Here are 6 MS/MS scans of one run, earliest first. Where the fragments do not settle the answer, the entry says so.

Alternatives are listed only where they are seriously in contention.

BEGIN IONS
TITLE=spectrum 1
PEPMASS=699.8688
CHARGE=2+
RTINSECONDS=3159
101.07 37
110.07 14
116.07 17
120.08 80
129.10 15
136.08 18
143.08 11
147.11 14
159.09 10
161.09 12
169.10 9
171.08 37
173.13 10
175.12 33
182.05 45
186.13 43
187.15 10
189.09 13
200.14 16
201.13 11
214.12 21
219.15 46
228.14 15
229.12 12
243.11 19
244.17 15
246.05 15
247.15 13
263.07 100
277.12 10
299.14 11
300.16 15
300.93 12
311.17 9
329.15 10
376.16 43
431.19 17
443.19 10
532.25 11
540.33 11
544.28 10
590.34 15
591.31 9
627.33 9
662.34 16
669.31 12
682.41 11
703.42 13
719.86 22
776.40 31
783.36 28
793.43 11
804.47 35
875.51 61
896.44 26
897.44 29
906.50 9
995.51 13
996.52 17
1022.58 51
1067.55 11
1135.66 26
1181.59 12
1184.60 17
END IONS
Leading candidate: DM[Oxidation]LFATLNTTVR as its M+1 isotope
Estimated confidence: 99%
Share of listed intensity explained: 34%
Matched peaks:
  120.08 F immonium
  175.12 y1
  263.07 b2
  376.16 b3
  590.34 y5
  703.42 y6
  804.47 y7
  875.51 y8
  1022.58 y9
  1135.66 y10

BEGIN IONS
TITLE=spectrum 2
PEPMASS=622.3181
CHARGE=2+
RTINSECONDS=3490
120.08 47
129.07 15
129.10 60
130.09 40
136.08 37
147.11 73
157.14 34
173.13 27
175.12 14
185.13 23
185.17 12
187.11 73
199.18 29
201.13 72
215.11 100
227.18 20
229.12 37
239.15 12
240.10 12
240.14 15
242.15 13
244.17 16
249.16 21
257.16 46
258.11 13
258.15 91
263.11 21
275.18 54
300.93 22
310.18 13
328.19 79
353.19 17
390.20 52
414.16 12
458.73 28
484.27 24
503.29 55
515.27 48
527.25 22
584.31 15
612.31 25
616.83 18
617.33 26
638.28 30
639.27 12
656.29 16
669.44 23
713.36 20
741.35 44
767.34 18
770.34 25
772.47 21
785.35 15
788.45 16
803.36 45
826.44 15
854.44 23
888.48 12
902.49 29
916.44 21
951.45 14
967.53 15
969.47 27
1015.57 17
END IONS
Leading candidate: DVLLFELDQK with an aluminium ion in place of three protons (+23.958 Da) (unlocalised)
Estimated confidence: 90%
From protein: Aldehyde-alcohol dehydrogenase (adhE, A0AB35G039); Position in protein: 342-351
Matched peaks:
  120.08 F immonium
  129.10 y1-18
  130.09 y1-17
  147.11 y1
  187.11 a2
  199.18 int LL-28
  201.13 int LD-28
  215.11 b2
  227.18 int LL
  229.12 int LD
  257.16 y2-18
  258.15 y2-17
  275.18 y2
  310.18 b3-18
  328.19 b3
  390.20 y3
  458.73 y7(2+)
  503.29 y4
  515.27 y8(2+)
  638.28 y5-18
  639.27 y5-17
  656.29 y5
  741.35 b6
  785.35 y6-18
  803.36 y6
  826.44 a7
  854.44 b7
  916.44 y7
  951.45 b8-18
  969.47 b8

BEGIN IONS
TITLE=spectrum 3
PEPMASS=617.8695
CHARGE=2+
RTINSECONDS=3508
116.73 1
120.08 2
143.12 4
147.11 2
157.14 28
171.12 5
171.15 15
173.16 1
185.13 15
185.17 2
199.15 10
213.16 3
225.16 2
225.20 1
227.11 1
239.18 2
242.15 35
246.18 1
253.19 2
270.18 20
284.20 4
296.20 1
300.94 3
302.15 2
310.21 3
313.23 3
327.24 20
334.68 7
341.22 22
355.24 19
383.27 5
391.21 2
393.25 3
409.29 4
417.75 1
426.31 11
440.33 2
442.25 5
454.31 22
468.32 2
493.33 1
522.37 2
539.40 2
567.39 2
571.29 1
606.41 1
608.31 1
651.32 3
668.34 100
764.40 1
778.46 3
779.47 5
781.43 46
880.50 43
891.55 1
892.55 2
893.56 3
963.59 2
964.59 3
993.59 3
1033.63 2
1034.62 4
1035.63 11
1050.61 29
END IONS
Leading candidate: AIGLVIPELD[Dehydrated]GR
Estimated confidence: 85%
Not ruled out: something else (confidence 15%)
Share of listed intensity explained: 78%
Matched peaks:
  143.12 int IG-28
  157.14 a2
  171.12 int IG
  185.13 b2
  185.17 int LV-28
  213.16 int LV
  227.11 int PE
  242.15 b3
  270.18 int GLV
  284.20 int IGL
  310.21 int VIP
  327.24 a4
  334.68 y6(2+)
  355.24 b4
  383.27 int IGLV
  426.31 a5
  442.25 y4
  454.31 b5
  539.40 a6
  567.39 b6
  571.29 y5
  651.32 y6-17
  668.34 y6
  764.40 y7-17
  781.43 y7
  880.50 y8
  993.59 y9
  1050.61 y10

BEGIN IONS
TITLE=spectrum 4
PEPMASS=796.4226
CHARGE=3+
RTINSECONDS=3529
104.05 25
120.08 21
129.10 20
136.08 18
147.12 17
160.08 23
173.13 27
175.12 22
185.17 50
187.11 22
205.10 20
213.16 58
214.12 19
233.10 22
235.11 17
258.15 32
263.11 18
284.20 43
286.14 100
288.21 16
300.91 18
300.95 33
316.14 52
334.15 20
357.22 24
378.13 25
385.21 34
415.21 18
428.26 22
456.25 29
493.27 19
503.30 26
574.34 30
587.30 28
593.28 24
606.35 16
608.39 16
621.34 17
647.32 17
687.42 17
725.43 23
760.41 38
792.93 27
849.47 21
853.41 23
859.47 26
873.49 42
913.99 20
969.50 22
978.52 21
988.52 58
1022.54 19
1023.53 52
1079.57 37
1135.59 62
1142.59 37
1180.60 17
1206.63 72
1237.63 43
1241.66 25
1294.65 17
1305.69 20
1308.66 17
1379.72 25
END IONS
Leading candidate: MTTVQELTEIVGN[Deamidated]NHIITSASK
Estimated confidence: 50%
Not ruled out: MTTVQELTEIVGNN[Deamidated]HIITSASK (confidence 40%); something else (confidence 10%)
Too few site-determining ions to place the modification firmly.
Matched peaks (first sequence):
  104.05 M immonium
  129.10 y1-18
  147.12 y1
  205.10 a2
  233.10 b2
  316.14 b3-18
  334.15 b3
  385.21 int IVGN[Deamidated]
  415.21 b4-18
  493.27 y5
  606.35 y6
  621.34 y12(2+)
  792.93 y15(2+)
  849.47 y16(2+)
  913.99 y17(2+)
  969.50 y18-17(2+)
  1142.59 y11
  1241.66 y12

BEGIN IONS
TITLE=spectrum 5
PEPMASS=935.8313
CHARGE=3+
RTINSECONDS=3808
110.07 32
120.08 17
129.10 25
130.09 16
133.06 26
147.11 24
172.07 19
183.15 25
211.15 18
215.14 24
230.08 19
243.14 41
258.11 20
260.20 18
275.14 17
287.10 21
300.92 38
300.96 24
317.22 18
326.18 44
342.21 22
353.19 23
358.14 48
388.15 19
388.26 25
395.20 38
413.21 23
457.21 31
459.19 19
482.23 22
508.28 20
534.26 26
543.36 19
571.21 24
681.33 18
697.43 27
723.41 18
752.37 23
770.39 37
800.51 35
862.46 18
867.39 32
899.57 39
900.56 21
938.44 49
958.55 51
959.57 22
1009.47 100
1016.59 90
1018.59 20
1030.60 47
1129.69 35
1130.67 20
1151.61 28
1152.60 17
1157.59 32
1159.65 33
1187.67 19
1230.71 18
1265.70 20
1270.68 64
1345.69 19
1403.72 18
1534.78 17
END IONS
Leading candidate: KLMAEAGDKLVLPIDSLAADAFSNDAK as its M+2 isotope
Estimated confidence: 90%
Share of listed intensity explained: 19%; From protein: Phosphoglycerate kinase (pgk, A0AB35G0F9); Position in protein: 259-285
Matched peaks:
  120.08 F immonium
  129.10 y1-18
  130.09 y1-17
  147.11 y1
  534.26 y5
  681.33 y6
  752.37 y7
  867.39 y8
  938.44 y9
  1009.47 y10
  1534.78 y15

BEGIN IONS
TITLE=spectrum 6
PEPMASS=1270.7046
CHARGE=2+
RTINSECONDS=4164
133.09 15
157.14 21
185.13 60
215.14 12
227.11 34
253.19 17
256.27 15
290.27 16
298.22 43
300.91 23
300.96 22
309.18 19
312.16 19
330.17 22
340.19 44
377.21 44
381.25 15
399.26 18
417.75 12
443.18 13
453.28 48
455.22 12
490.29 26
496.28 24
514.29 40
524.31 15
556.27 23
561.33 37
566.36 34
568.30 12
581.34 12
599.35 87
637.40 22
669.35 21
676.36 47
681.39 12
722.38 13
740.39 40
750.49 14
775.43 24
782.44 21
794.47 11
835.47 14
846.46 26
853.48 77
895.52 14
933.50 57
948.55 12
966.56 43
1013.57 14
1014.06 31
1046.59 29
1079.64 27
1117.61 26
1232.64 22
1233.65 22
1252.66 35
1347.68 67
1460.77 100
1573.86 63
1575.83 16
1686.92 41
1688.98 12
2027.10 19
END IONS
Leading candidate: ALITDPEILILDDALSAVDALTEK as its M+1 isotope
Estimated confidence: 99%
Share of listed intensity explained: 74%
Matched peaks:
  157.14 a2
  185.13 b2
  215.14 int IT
  227.11 int PE
  298.22 b3
  312.16 int ITD-18
  330.17 int ITD
  340.19 int PEI
  377.21 y3
  381.25 b4-18
  399.26 b4
  443.18 int TDPE
  453.28 int PEIL
  455.22 int DPEI
  490.29 y4
  496.28 b5-18
  514.29 b5
  561.33 y5
  566.36 int PEILI
  676.36 y6
  722.38 b7-18
  740.39 b7
  775.43 y7
  835.47 b8-18
  846.46 y8
  853.48 b8
  933.50 y9
  948.55 b9-18
  966.56 b9
  1013.57 y19(2+)
  1014.06 y19(2+) M+1
  1046.59 y10
  1079.64 b10
  1117.61 y11
  1232.64 y12
  1233.65 y12 M+1
  1347.68 y13
  1460.77 y14
  1573.86 y15
  1686.92 y16

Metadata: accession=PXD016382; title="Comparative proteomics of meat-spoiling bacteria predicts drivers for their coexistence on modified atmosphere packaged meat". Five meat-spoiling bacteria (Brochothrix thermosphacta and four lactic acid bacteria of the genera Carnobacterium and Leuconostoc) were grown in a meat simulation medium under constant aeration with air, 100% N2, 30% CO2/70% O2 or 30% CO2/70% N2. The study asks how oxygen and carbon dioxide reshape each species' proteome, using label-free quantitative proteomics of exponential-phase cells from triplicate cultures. Recorded for this sample: material: bacterial cells; medium: meat simulation medium; time: exponential growth phase. Digestion was done with trypsin. Spectra were acquired by HCD fragmentation; the instrument was Q Exactive HF-X.